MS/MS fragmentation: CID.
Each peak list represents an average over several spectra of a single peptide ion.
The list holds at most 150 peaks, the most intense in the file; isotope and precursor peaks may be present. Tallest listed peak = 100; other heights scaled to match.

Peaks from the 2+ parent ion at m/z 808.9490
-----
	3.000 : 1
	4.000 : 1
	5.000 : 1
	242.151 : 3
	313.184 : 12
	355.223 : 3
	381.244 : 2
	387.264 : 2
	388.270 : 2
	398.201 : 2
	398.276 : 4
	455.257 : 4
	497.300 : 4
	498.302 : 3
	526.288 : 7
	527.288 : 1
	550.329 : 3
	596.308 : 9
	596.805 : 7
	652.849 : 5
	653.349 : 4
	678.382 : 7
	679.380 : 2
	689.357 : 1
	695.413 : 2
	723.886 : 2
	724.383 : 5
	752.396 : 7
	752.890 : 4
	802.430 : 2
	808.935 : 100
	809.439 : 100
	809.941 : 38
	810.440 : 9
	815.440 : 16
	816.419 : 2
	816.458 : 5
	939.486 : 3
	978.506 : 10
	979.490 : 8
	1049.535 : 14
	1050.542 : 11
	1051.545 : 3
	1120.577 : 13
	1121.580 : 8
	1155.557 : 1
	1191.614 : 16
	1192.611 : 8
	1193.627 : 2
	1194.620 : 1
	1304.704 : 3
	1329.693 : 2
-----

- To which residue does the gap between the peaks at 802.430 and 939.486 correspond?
  The gap is 137.056, which matches histidine (H), residue mass 137.059.

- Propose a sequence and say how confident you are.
  IGAAIAAAYHQYVLR
Match confidence: 0.99
Runners-up: none

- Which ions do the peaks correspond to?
  m/z 808.935: p++
m/z 809.439: p++ iso1
m/z 809.941: p++ iso2
m/z 1191.614: y10+
m/z 815.440: y6+
m/z 1049.535: y8+
m/z 1120.577: y9+
m/z 313.184: b4+
m/z 1050.542: y8+ iso1
m/z 978.506: y7+
m/z 596.308: y10++
m/z 810.440: p++ iso3
m/z 1121.580: y9+ iso1
m/z 1192.611: y10+ iso1
m/z 752.396: y14++
m/z 596.805: y10++ iso1
m/z 678.382: y5+
m/z 652.849: y11++
m/z 816.458: y6+ iso1
m/z 497.300: b6+
m/z 653.349: y11++ iso1
m/z 752.890: y14++ iso1
m/z 1304.704: y11+
m/z 242.151: b3+
m/z 498.302: b6+ iso1
m/z 1051.545: y8+ iso2
m/z 939.486: b10+
m/z 550.329: y4+
m/z 1329.693: b13+
m/z 679.380: y5+ iso1
m/z 723.886: y13++
m/z 802.430: b9+
m/z 387.264: y3+
m/z 1193.627: y10+ iso2
m/z 1194.620: y10+ iso3